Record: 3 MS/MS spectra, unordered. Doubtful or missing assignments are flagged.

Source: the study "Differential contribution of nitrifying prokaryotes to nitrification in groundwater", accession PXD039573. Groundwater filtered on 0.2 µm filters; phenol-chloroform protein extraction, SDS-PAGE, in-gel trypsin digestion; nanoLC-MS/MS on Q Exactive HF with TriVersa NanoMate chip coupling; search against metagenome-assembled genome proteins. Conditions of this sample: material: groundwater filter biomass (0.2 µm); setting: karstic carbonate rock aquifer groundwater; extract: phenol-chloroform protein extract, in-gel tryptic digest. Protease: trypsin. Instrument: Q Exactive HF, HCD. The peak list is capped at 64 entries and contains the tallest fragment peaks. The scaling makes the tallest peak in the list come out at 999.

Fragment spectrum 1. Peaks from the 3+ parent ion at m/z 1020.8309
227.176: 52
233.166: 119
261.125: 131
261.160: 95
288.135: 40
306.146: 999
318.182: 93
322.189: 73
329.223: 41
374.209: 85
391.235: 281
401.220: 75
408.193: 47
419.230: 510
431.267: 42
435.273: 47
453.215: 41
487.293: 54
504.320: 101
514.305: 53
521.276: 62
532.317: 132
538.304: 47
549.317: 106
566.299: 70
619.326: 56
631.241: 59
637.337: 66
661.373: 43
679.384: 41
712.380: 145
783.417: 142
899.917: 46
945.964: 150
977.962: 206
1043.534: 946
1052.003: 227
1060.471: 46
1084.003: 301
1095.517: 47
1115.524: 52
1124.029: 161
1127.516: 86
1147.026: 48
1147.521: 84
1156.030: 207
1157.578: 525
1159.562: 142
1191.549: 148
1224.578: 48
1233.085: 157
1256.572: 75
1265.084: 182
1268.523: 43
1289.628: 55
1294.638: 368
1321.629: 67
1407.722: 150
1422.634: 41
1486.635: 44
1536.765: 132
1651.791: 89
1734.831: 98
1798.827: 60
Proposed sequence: TGFIIFAGSPDGVM(+15.99)DELHNPYAYNLFR
Conf.: fair, 75%
Matched peaks: int. II at 227.176; int. FI-CO at 233.166; int. PY at 261.125; int. FI at 261.160; b3-H2O+ at 288.135; b3+ at 306.146; int. GFI at 318.182; y2+ at 322.189; a4+ at 391.235; b4-H2O+ at 401.220; b4+ at 419.230; int. GFII at 431.267; y3+ at 435.273; a5+ at 504.320; b5-H2O+ at 514.305; b5+ at 532.317; y4+ at 549.317; int. PDGVM(+15.99)D at 631.241; b6-H2O+ at 661.373; b6+ at 679.384; y5+ at 712.380; y6+ at 783.417; y14++ at 899.917; y16-CH4SO++ at 945.964; y16++ at 977.962; y8+ at 1043.534; y18-CH4SO++ at 1052.003; y18++ at 1084.003; y19-CH4SO++ at 1095.517; y20-CH4SO++ at 1124.029; y19++ at 1127.516; y20-H2O++ at 1147.026; y20-NH3++ at 1147.521; y20++ at 1156.030; y9+ at 1157.578; y21++ at 1191.549; y22-CH4SO++ at 1233.085; b23++ at 1256.572; y22++ at 1265.084; y23-CH4SO++ at 1289.628; y10+ at 1294.638; y23++ at 1321.629; y11+ at 1407.722; y12+ at 1536.765; y13+ at 1651.791; y14-CH4SO+ at 1734.831; y14+ at 1798.827

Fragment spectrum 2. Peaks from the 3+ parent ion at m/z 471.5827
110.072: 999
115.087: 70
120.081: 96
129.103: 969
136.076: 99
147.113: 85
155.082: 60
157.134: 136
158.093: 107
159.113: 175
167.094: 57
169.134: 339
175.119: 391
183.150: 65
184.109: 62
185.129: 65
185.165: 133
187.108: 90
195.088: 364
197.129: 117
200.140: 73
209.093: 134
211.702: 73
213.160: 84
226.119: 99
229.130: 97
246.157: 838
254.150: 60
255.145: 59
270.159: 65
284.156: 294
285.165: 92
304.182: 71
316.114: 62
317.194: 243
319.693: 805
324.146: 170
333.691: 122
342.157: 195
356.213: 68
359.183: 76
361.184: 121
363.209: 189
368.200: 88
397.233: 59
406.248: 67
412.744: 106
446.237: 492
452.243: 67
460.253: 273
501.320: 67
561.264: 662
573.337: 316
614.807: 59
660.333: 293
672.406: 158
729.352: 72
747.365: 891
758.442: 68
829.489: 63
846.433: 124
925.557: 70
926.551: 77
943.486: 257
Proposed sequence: HGFKPVSVDEAAR
Conf.: fair, 75%
Matched peaks: H immonium at 110.072; F immonium at 120.081; y1-NH3+ at 158.093; int. VS-CO at 159.113; a2+ at 167.094; int. PV-CO at 169.134; y1+ at 175.119; int. VS at 187.108; b2+ at 195.088; int. PV at 197.129; y2-NH3+ at 229.130; y2+ at 246.157; b5++ at 284.156; int. DEA at 316.114; y3+ at 317.194; b3-H2O+ at 324.146; b6++ at 333.691; b3+ at 342.157; b7-H2O++ at 368.200; y4+ at 446.237; b4-H2O+ at 452.243; y5+ at 561.264; y6+ at 660.333; y7-H2O+ at 729.352; y7+ at 747.365; y8+ at 846.433; y9+ at 943.486

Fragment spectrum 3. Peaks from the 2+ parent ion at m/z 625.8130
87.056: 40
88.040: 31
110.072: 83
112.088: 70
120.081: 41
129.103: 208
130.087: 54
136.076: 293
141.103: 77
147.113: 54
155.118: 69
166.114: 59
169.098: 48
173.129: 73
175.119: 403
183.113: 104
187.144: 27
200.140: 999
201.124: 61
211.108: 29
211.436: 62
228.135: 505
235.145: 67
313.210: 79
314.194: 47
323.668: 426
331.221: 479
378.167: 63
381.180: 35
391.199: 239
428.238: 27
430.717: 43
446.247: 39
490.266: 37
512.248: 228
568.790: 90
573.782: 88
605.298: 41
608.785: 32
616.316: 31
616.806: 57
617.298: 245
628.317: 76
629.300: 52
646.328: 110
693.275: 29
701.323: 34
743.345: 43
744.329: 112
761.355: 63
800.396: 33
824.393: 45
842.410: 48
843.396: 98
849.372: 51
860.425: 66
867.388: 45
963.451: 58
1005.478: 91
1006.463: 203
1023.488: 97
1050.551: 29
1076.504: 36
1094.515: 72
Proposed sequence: NIYVDAEDRR
Conf.: fair, 75%
Matched peaks: a1+ at 87.056; D immonium at 88.040; R-NH3 immonium at 112.088; Y immonium at 136.076; y1+ at 175.119; a2+ at 200.140; b2-NH3+ at 211.108; b2+ at 228.135; y2-H2O+ at 313.210; y2-NH3+ at 314.194; y5++ at 323.668; y2+ at 331.221; int. YVD at 378.167; y6++ at 381.180; b3+ at 391.199; y3-H2O+ at 428.238; y7++ at 430.717; y3+ at 446.247; b4+ at 490.266; y8++ at 512.248; y9++ at 568.790; b5+ at 605.298; prec-H2O++ at 616.806; prec-NH3++ at 617.298; y5-H2O+ at 628.317; y5-NH3+ at 629.300; y5+ at 646.328; y6-H2O+ at 743.345; y6-NH3+ at 744.329; y6+ at 761.355; y7-H2O+ at 842.410; y7-NH3+ at 843.396; y7+ at 860.425; y8-H2O+ at 1005.478; y8-NH3+ at 1006.463; y8+ at 1023.488; b9+ at 1076.504